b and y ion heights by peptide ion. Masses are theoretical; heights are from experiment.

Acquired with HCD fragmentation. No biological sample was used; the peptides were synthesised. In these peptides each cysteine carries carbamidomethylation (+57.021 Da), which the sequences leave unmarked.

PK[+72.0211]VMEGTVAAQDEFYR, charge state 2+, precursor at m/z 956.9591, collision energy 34
175.119(0.14) [y1]
298.176(1.00) [b2]
338.182(0.02) [y2]
397.245(0.49) [b3]
485.251(0.07) [y3]
528.285(0.10) [b4]
614.293(0.26) [y4]
657.328(0.05) [b5]
729.320(0.06) [y5]
857.379(0.06) [y6]
928.416(0.17) [y7]
999.453(0.23) [y8]
1098.521(0.15) [y9]
1199.569(0.12) [y10]
1256.591(0.51) [y11]
1385.633(0.30) [y12]
1516.674(0.47) [y13]
1615.742(0.38) [y14]
1815.858(0.02) [y15]

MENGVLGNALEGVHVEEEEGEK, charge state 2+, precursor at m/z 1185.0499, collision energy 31
147.113(0.03) [y1]
261.090(0.04) [b2]
276.155(0.01) [y2]
333.177(0.07) [y3]
375.133(0.02) [b3]
432.155(0.09) [b4]
462.219(0.07) [y4]
531.223(0.07) [b5]
591.262(0.04) [y5]
644.307(0.02) [b6]
685.807(0.01) [y12^2]
701.329(0.01) [b7]
720.305(0.05) [y6]
742.349(0.01) [y13^2]
760.880(0.01) [b15^2]
815.372(0.01) [b8]
825.401(0.01) [b16^2]
834.889(0.01) [y15^2]
849.347(0.09) [y7]
863.400(0.03) [y16^2]
886.409(0.06) [b9]
889.923(0.01) [b17^2]
919.942(0.07) [y17^2]
948.416(0.05) [y8]
969.476(0.01) [y18^2]
997.987(0.04) [y19^2]
999.493(0.03) [b10]
1047.476(0.02) [b20^2]
1055.008(0.07) [y20^2]
1085.475(0.15) [y9]
1111.997(0.01) [b21^2]
1119.530(0.03) [y21^2]
1128.535(0.01) [b11]
1185.557(1.00) [b12]
1241.564(0.11) [y11]
1284.625(0.01) [b13]
1370.607(0.09) [y12]
1421.684(0.02) [b14]
1483.691(0.06) [y13]
1520.753(0.02) [b15]
1554.728(0.07) [y14]
1649.795(0.02) [b16]
1668.771(0.02) [y15]
1725.793(0.12) [y16]
1778.838(0.01) [b17]
1838.877(0.08) [y17]
1907.880(0.01) [b18]
1994.967(0.01) [y19]

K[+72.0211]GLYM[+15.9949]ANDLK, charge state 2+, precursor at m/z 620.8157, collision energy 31
147.113(0.59) [y1]
258.145(0.75) [b2]
260.197(0.53) [y2]
354.173(0.02) [y6^2]
371.229(1.00) [b3]
375.224(0.13) [y3]
433.707(0.02) [b7^2]
489.267(0.13) [y4]
492.247(0.04) [y8^2]
534.292(0.09) [b4]
560.304(0.31) [y5]
681.328(0.15) [b5]
707.339(0.29) [y6]
752.365(0.05) [b6]
866.408(0.01) [b7]
870.403(0.39) [y7]
981.435(0.12) [b8]
983.487(0.24) [y8]
1040.508(0.28) [y9]

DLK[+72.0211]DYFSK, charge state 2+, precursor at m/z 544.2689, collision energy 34
147.113(0.56) [y1]
229.118(0.27) [b2]
234.145(0.64) [y2]
381.213(0.53) [y3]
429.234(0.22) [b3]
430.213(0.15) [y6^2]
486.755(0.04) [y7^2]
544.277(0.82) [y4]
659.304(0.85) [y5]
859.420(1.00) [y6]

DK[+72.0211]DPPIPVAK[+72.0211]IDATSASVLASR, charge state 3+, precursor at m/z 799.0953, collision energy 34
175.119(0.19) [y1]
262.151(0.07) [y2]
316.150(0.21) [b2]
333.188(0.11) [y3]
418.213(0.03) [b7^2]
431.177(0.27) [b3]
446.272(0.13) [y4]
528.230(0.08) [b4]
545.341(0.09) [y5]
625.283(0.12) [b5]
632.373(0.23) [y6]
703.410(0.25) [y7]
738.367(0.52) [b6]
790.442(0.38) [y8]
891.489(0.42) [y9]
934.488(0.07) [b8]
962.527(0.36) [y10]
983.054(0.11) [y19^2]
1005.525(0.15) [b9]
1077.553(1.00) [y11]
1190.638(0.43) [y12]
1205.641(0.07) [b10]
1390.754(0.07) [y13]
1461.791(0.08) [y14]
1657.912(0.06) [y16]

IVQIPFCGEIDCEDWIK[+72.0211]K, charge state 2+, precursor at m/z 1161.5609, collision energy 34
147.113(0.06) [y1]
213.160(0.34) [b2]
341.218(1.00) [b3]
347.229(0.26) [y2]
454.302(0.07) [b4]
460.313(0.05) [y3]
646.392(0.08) [y4]

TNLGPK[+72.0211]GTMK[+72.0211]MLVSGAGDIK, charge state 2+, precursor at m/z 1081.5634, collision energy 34
147.113(0.28) [y1]
216.098(0.80) [b2]
260.197(0.42) [y2]
329.182(0.15) [b3]
375.224(0.06) [y3]
386.203(0.12) [b4]
432.245(0.21) [y4]
503.282(0.11) [y5]
560.304(0.34) [y6]
647.336(1.00) [y7]
652.323(0.04) [b11^2]
661.346(0.04) [y12^2]
683.372(0.05) [b6]
746.404(0.52) [y8]
859.488(0.36) [y9]
888.965(0.28) [y16^2]
917.476(0.10) [y17^2]
990.529(0.46) [y10]
1008.511(0.04) [b19^2]
1190.645(0.37) [y11]
1321.685(0.24) [y12]
1422.733(0.22) [y13]
1479.755(0.60) [y14]
1776.923(0.10) [y16]
1833.945(0.09) [y17]

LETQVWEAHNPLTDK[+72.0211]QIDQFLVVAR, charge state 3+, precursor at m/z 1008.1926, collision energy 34
175.119(0.94) [y1]
243.134(0.60) [b2]
246.156(0.28) [y2]
345.224(0.48) [y3]
444.293(0.36) [y4]
472.240(0.16) [b4]
557.377(0.32) [y5]
571.309(0.14) [b5]
704.445(0.25) [y6]
832.504(0.80) [y7]
886.430(0.12) [b7]
947.531(1.00) [y8]
1060.615(0.86) [y9]
1188.674(0.52) [y10]
1208.569(0.34) [b10]
1226.635(0.20) [y20^2]
1388.790(0.11) [y11]
1503.817(0.23) [y12]
1604.864(0.22) [y13]
1815.001(0.36) [y15]